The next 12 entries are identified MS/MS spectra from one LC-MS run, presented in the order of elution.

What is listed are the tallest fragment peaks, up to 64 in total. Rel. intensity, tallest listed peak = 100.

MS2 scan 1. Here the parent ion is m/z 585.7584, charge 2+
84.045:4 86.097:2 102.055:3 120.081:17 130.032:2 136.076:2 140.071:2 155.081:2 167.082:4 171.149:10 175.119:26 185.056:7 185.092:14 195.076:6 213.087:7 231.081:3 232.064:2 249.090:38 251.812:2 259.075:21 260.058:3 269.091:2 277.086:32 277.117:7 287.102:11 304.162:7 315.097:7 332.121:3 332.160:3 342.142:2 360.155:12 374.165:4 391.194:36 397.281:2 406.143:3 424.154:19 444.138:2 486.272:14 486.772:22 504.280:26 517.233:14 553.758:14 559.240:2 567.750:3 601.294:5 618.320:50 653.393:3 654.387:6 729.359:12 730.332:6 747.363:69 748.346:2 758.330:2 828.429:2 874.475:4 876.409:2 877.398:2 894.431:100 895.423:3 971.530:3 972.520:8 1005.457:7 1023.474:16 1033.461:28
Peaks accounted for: 84.045 (immonium E-H2O) | 86.097 (immonium L/I) | 102.055 (immonium E) | 120.081 (immonium F) | 175.119 (y1) | 213.087 (b2-CH4SO) | 249.090 (a2) | 259.075 (b2-H2O) | 277.086 (b2) | 277.117 (internal EF) | 304.162 (y2) | 360.155 (b3-CH4SO) | 374.165 (y3-NH3) | 391.194 (y3) | 406.143 (b3-H2O) | 424.154 (b3) | 486.272 (y4-H2O) | 504.280 (y4) | 553.758 (parent-CH4SO^2+) | 601.294 (y5-NH3) | 618.320 (y5) | 729.359 (y6-H2O) | 730.332 (y6-NH3) | 747.363 (y6) | 877.398 (y7-NH3) | 894.431 (y7) | 1005.457 (y8-H2O) | 1023.474 (y8)
Proposed sequence: M(ox)EFENISER 99%

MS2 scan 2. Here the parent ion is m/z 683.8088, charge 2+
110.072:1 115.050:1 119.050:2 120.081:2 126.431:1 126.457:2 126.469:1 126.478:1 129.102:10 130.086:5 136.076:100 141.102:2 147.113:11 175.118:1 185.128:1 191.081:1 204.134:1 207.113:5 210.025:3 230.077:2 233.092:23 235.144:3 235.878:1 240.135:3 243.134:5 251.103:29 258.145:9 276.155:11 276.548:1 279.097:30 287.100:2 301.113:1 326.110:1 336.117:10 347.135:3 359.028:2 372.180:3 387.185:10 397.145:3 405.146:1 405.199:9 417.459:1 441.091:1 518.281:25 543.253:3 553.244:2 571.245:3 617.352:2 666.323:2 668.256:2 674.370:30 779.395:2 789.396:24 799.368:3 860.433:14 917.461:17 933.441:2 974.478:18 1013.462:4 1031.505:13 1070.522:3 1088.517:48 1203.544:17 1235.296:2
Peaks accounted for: 115.050 (internal GG) | 129.102 (y1-H2O) | 130.086 (y1-NH3) | 136.076 (immonium Y) | 147.113 (y1) | 230.077 (internal DGG) | 243.134 (internal LE) | 251.103 (a2) | 258.145 (y2-H2O) | 276.155 (y2) | 279.097 (b2) | 287.100 (internal DGGG) | 301.113 (internal GGAD) | 336.117 (b3) | 387.185 (y3-H2O) | 405.199 (y3) | 518.281 (y4) | 617.352 (y5) | 674.370 (y6) | 789.396 (y7) | 860.433 (y8) | 917.461 (y9) | 974.478 (y10) | 1031.505 (y11) | 1070.522 (y12-H2O) | 1088.517 (y12) | 1203.544 (y13)
Proposed sequence: YDGGGGADGVLEEK 99%

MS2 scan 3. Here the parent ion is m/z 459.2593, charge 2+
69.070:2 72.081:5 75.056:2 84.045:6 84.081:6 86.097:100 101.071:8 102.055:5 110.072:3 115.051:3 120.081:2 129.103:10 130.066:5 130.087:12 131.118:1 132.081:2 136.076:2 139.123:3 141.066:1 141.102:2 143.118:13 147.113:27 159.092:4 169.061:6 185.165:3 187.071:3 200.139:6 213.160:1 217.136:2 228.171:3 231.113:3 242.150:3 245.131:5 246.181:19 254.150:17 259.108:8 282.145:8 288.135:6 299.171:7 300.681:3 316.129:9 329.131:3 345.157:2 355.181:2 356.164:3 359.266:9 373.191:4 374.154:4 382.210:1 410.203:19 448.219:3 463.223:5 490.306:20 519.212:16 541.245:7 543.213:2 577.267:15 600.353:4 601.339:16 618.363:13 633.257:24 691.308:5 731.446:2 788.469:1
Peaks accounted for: 72.081 (immonium V) | 84.045 (immonium E-H2O) | 84.081 (immonium K-NH3) | 86.097 (immonium L/I) | 101.071 (immonium Q) | 102.055 (a1) | 129.103 (y1-H2O) | 130.087 (y1-NH3) | 147.113 (y1) | 169.061 (b2-H2O) | 185.165 (internal IV-CO) | 187.071 (b2) | 213.160 (internal IV) | 217.136 (internal MI-CO) | 228.171 (y2-H2O) | 242.150 (internal IQ) | 245.131 (internal MI) | 246.181 (y2) | 282.145 (b3-H2O) | 299.171 (internal GIQ) | 359.266 (y3) | 373.191 (internal IQM) | 410.203 (b4-H2O) | 490.306 (y4) | 541.245 (b5-H2O) | 601.339 (y5-NH3) | 618.363 (y5) | 731.446 (y6) | 788.469 (y7)
Proposed sequence: EGIQMIVK 99%

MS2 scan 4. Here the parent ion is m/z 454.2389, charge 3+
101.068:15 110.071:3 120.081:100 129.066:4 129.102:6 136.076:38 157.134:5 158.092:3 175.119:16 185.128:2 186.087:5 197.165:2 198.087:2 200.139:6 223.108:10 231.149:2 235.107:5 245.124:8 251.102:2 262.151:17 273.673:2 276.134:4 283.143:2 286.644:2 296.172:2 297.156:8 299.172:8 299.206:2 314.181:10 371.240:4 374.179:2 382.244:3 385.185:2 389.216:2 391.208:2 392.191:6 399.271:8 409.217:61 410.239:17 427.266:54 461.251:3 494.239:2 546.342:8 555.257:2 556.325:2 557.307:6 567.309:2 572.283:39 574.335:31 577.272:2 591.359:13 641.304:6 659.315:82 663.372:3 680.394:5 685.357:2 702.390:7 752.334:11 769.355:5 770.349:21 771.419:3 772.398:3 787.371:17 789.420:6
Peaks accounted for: 120.081 (immonium F) | 136.076 (immonium Y) | 158.092 (y1-NH3) | 175.119 (y1) | 186.087 (internal GQ) | 223.108 (internal SY-CO) | 235.107 (internal FS) | 245.124 (y2-NH3) | 251.102 (internal SY) | 262.151 (y2) | 276.134 (internal FQ) | 286.644 (y4^2+) | 296.172 (b3-H2O) | 297.156 (b3-NH3) | 299.172 (internal GQL) | 314.181 (b3) | 385.185 (y6-H2O^2+) | 389.216 (internal QLF) | 391.208 (y3-H2O) | 392.191 (y3-NH3) | 399.271 (a4) | 409.217 (y3) | 410.239 (b4-NH3) | 427.266 (b4) | 546.342 (a5) | 555.257 (y4-NH3) | 556.325 (b5-H2O) | 557.307 (b5-NH3) | 572.283 (y4) | 574.335 (b5) | 641.304 (y5-H2O) | 659.315 (y5) | 702.390 (b6) | 769.355 (y6-H2O) | 770.349 (y6-NH3) | 771.419 (b7-H2O) | 772.398 (b7-NH3) | 787.371 (y6) | 789.420 (b7)
Proposed sequence: KGQLFQSYFSR 99%

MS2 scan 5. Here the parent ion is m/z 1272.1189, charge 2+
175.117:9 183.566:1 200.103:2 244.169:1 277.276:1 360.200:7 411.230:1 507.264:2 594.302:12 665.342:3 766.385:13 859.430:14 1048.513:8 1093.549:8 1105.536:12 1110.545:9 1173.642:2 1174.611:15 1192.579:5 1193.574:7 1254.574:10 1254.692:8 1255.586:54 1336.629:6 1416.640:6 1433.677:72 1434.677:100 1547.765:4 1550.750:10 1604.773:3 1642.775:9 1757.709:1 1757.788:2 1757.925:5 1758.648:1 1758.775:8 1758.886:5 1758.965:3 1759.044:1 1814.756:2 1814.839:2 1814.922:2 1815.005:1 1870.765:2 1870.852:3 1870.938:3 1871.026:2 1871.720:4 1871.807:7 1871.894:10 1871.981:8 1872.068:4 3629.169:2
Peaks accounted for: 175.117 (y1) | 200.103 (b2) | 360.200 (y3) | 507.264 (y4) | 594.302 (y5) | 665.342 (y6) | 766.385 (y7) | 1048.513 (y10) | 1105.536 (y11) | 1110.545 (b14) | 1192.579 (y12) | 1193.574 (y12 M+1) | 1336.629 (y14) | 1416.640 (y15-NH3) | 1433.677 (y15) | 1434.677 (y15 M+1) | 1642.775 (y18-H2O) | 1871.894 (y21)
Proposed sequence: AQAGGSSLGGPGGLPGSSGPGQTASFGQR 90%

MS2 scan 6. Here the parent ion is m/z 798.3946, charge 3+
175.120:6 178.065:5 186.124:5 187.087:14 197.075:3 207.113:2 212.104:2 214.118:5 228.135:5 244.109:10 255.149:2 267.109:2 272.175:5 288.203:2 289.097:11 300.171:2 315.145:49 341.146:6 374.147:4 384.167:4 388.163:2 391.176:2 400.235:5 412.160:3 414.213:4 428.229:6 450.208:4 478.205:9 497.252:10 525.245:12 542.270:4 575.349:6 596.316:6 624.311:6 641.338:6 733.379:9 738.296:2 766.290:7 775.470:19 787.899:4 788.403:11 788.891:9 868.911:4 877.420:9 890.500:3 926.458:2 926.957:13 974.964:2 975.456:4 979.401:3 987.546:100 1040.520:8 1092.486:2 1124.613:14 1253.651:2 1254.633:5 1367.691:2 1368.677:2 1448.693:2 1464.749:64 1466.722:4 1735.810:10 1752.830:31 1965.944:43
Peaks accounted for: 175.120 (y1) | 186.124 (internal NV-CO) | 212.104 (internal PN) | 214.118 (internal NV) | 228.135 (internal LN) | 244.109 (internal GW) | 267.109 (internal EH) | 272.175 (internal WL-CO) | 288.203 (y2) | 289.097 (internal C(cam)Q) | 300.171 (internal WL) | 315.145 (b3) | 341.146 (internal PNE) | 374.147 (internal NVC(cam)) | 388.163 (internal VC(cam)Q) | 400.235 (a4) | 414.213 (internal WLN) | 428.229 (b4) | 478.205 (internal PNEH) | 525.245 (b5-NH3) | 542.270 (b5) | 575.349 (y5) | 624.311 (b6-NH3) | 641.338 (b6) | 775.470 (y7) | 787.899 (y14-H2O^2+) | 788.403 (y14-NH3^2+) | 890.500 (y8) | 926.458 (y16^2+) | 974.964 (y17-NH3^2+) | 987.546 (y9) | 1124.613 (y10) | 1253.651 (y11) | 1367.691 (y12) | 1464.749 (y13) | 1735.810 (y15-NH3) | 1752.830 (y15) | 1965.944 (y17)
Proposed sequence: AGWLNVC(cam)QPNEHPDSITSVLR 99%

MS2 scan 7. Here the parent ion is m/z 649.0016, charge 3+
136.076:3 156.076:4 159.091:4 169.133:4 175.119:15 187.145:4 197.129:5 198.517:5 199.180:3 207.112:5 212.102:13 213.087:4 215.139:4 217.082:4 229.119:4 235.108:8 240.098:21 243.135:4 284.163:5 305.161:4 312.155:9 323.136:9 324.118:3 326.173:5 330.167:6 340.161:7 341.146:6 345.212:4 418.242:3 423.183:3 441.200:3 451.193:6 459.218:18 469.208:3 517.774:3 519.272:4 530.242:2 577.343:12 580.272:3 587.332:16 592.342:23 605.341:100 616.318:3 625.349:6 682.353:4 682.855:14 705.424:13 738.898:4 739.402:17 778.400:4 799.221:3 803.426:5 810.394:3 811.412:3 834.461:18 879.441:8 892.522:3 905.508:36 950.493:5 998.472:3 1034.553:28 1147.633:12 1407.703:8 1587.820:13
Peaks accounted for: 175.119 (y1) | 212.102 (a2) | 240.098 (b2) | 312.155 (internal IDT-H2O) | 323.136 (b3-H2O) | 324.118 (b3-NH3) | 330.167 (internal IDT) | 341.146 (b3) | 451.193 (b4-H2O) | 469.208 (b4) | 517.774 (y9^2+) | 592.342 (y5) | 682.353 (y12^2+) | 705.424 (y6) | 738.898 (y13^2+) | 834.461 (y7) | 905.508 (y8) | 1034.553 (y9) | 1147.633 (y10) | 1587.820 (y14-NH3)
Proposed sequence: (pyro)-QQTQIDTLEAELSTTKR 99%

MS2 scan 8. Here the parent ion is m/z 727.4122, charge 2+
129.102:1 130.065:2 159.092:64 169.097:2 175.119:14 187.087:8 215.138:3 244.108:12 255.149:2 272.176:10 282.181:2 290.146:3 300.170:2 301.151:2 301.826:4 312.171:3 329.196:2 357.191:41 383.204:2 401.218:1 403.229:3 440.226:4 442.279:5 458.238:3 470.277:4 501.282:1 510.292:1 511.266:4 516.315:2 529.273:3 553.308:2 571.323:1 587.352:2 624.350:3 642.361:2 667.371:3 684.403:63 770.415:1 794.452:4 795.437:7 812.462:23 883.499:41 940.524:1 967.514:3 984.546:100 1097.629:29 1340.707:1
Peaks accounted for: 159.092 (immonium W) | 169.097 (internal PA) | 175.119 (y1) | 215.138 (internal IT) | 244.108 (internal GW) | 272.176 (internal WI-CO) | 282.181 (internal PAL) | 290.146 (y2) | 300.170 (internal WI) | 301.151 (internal TAQ) | 329.196 (a3) | 357.191 (b3) | 383.204 (internal WIT-H2O) | 401.218 (internal WIT) | 403.229 (y3) | 442.279 (a4) | 458.238 (internal GWIT) | 470.277 (b4) | 510.292 (internal PALID) | 516.315 (y4) | 553.308 (b5-H2O) | 571.323 (b5) | 587.352 (y5) | 624.350 (b6-H2O) | 642.361 (b6) | 667.371 (y6-NH3) | 684.403 (y6) | 770.415 (b7) | 794.452 (y7-H2O) | 795.437 (y7-NH3) | 812.462 (y7) | 883.499 (y8) | 967.514 (y9-NH3) | 984.546 (y9) | 1097.629 (y10)
Proposed sequence: LGWITAQPALIDR 99%

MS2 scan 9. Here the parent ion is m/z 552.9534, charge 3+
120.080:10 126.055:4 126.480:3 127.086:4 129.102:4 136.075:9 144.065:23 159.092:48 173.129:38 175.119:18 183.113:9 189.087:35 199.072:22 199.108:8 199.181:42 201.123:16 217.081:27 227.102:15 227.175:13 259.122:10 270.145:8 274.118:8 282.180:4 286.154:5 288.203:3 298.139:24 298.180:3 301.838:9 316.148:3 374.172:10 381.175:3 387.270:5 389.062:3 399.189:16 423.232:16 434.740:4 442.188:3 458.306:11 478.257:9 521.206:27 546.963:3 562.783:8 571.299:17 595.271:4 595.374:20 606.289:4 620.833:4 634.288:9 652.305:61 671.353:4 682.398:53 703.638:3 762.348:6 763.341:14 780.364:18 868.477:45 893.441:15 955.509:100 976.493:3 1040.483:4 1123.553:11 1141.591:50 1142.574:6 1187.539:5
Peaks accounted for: 159.092 (immonium W) | 173.129 (internal TV-CO) | 175.119 (y1) | 183.113 (internal TV-H2O) | 189.087 (a2) | 199.072 (b2-H2O) | 201.123 (internal TV) | 217.081 (b2) | 274.118 (internal WS) | 286.154 (internal VW) | 288.203 (y2) | 298.139 (b3-H2O) | 316.148 (b3) | 387.270 (y3) | 399.189 (b4-H2O) | 434.740 (y7^2+) | 458.306 (y4) | 478.257 (y8^2+) | 562.783 (y9-NH3^2+) | 571.299 (y9^2+) | 595.374 (y5) | 620.833 (y10^2+) | 671.353 (y11^2+) | 682.398 (y6) | 868.477 (y7) | 955.509 (y8) | 1141.591 (y9)
Proposed sequence: DTVTVWSWSHAVLR 99%

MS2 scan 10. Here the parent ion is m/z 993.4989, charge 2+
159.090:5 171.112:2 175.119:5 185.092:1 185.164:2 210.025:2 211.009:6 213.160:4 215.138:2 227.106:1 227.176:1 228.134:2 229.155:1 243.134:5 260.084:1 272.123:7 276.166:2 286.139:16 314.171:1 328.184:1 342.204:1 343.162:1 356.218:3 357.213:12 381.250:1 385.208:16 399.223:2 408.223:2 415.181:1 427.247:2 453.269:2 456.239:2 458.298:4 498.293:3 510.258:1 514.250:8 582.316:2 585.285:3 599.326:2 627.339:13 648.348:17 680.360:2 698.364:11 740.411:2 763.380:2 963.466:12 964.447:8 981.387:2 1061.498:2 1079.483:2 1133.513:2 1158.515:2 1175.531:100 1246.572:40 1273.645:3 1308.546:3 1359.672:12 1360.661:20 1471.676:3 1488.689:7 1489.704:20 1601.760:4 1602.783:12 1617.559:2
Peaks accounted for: 171.112 (b2) | 175.119 (y1) | 185.164 (internal VI-CO) | 213.160 (internal VI) | 215.138 (internal LT) | 243.134 (internal IE) | 272.123 (internal GDV) | 276.166 (y2) | 286.139 (b3) | 314.171 (internal ELA) | 328.184 (internal DVI) | 342.204 (internal VIE) | 356.218 (internal IEL) | 357.213 (a4) | 385.208 (b4) | 498.293 (b5) | 627.339 (b6) | 648.348 (y5) | 740.411 (b7) | 763.380 (y6) | 963.466 (y8) | 1158.515 (y10-NH3) | 1175.531 (y10) | 1246.572 (y11) | 1359.672 (y12) | 1471.676 (y13-NH3) | 1488.689 (y13) | 1601.760 (y14)
Proposed sequence: IGDVIELAPDAEDQMLTR 99%

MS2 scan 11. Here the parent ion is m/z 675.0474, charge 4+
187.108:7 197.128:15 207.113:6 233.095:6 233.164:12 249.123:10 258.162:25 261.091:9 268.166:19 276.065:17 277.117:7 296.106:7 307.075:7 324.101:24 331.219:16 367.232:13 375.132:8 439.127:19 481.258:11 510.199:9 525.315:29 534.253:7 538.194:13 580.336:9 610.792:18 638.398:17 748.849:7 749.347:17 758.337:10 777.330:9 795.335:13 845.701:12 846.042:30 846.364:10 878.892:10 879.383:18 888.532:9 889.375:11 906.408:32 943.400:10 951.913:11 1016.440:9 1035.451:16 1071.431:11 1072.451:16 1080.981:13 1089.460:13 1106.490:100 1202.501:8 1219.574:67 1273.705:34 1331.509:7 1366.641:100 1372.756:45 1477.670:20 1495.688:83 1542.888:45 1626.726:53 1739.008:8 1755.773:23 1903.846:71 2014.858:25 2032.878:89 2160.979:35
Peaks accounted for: 233.095 (internal EM-CO) | 249.123 (internal EF-CO) | 261.091 (internal EM) | 276.065 (internal C(cam)D) | 277.117 (internal EF) | 296.106 (a2) | 324.101 (b2) | 331.219 (y2) | 375.132 (internal C(cam)DV) | 439.127 (b3) | 510.199 (a4) | 534.253 (internal KEFE) | 538.194 (b4) | 758.337 (y6-NH3) | 777.330 (b6-H2O) | 795.335 (b6) | 889.375 (y7-NH3) | 906.408 (y7) | 943.400 (y15-NH3^2+) | 951.913 (y15^2+) | 1016.440 (y16^2+) | 1035.451 (y8) | 1071.431 (b8) | 1089.460 (y9-NH3) | 1106.490 (y9) | 1202.501 (b9) | 1219.574 (y10) | 1331.509 (b10) | 1366.641 (y11) | 1477.670 (y12-H2O) | 1495.688 (y12) | 1626.726 (y13) | 1755.773 (y14) | 2014.858 (y16-NH3)
Proposed sequence: YC(cam)DVKEFEMEFLAEMGEEERR 99%

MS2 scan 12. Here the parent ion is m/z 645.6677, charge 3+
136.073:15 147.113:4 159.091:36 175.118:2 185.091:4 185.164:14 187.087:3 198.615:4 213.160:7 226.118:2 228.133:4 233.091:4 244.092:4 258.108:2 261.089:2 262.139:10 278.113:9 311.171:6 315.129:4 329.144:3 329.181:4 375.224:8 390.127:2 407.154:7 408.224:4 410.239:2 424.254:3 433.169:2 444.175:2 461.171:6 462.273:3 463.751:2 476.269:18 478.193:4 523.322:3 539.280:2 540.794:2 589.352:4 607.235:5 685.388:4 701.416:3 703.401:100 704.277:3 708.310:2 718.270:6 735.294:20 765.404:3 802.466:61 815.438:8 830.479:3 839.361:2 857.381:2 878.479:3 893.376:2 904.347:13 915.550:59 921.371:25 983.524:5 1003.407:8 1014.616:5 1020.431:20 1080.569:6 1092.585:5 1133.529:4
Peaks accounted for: 147.113 (y1) | 159.091 (immonium W) | 185.164 (internal VI-CO) | 213.160 (internal VI) | 228.133 (internal GGL) | 244.092 (internal NE) | 258.108 (internal EQ) | 261.089 (b2-NH3) | 262.139 (y2) | 278.113 (b2) | 315.129 (internal NEA) | 329.144 (internal AEQ) | 329.181 (internal GGLT) | 375.224 (y3) | 390.127 (b3-NH3) | 407.154 (b3) | 444.175 (internal NEAE) | 461.171 (b4-NH3) | 476.269 (y4) | 478.193 (b4) | 589.352 (y5) | 607.235 (b5) | 685.388 (y7-H2O) | 703.401 (y7) | 718.270 (b6-NH3) | 735.294 (b6) | 802.466 (y8) | 893.376 (a7) | 904.347 (b7-NH3) | 915.550 (y9) | 921.371 (b7) | 1003.407 (b8-NH3) | 1014.616 (y10) | 1020.431 (b8) | 1133.529 (b9)
Proposed sequence: YNEAEQWVIVGGLTLDK 99%

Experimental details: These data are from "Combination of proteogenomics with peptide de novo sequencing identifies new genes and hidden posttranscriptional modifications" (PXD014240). Material from Sordaria macrospora was analysed. The sample: strain: R19027 (wild type); genotype: wild type; genome: PRJNA391581; material: mycelium; time: 7 days; medium: BMM liquid medium; method: trypsin digestion, pH 8. Digest: trypsin.